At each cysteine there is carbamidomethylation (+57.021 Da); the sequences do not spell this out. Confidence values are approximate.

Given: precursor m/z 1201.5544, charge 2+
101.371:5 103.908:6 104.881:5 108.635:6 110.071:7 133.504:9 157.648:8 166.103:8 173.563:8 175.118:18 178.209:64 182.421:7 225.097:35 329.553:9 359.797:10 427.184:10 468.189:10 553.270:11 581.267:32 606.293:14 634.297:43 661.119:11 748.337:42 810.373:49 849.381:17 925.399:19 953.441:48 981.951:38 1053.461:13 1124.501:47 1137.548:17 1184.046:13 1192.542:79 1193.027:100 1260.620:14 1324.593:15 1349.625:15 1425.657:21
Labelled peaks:
- y1 +R, 175.118
- y7, 810.373
- y8 +D, 925.399
- y9 +Q, 1053.461
- y10 +A, 1124.501
- y12 +SI, 1324.593
- y13 +T, 1425.657
- y17++, 953.441
- y18++ +G, 981.951
- b6, 634.297
- b7 +N, 748.337
- b8 +T, 849.381
- b13, 1349.625
- a6, 606.293
- p-H2O++, 1192.542
- p-NH3++, 1193.027
- immonium H, 110.071
Likeliest peptide: (pyro)-QNTLGHNTQTSIAQDFSSEQGR
Confidence: 99%
Formula: C98H152N32O39
Precursor mass error: +2.0 ppm
Matched intensity: 66%
Bond coverage: 12 of 21
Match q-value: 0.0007
Observed mass: 2401.094 Da

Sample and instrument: Experimental condition: run type: standard; material: synthetic tryptic peptide pool. Instrument used: Orbitrap Fusion ETD. Fragmentation used: HCD. These are synthetic peptides, not a digest.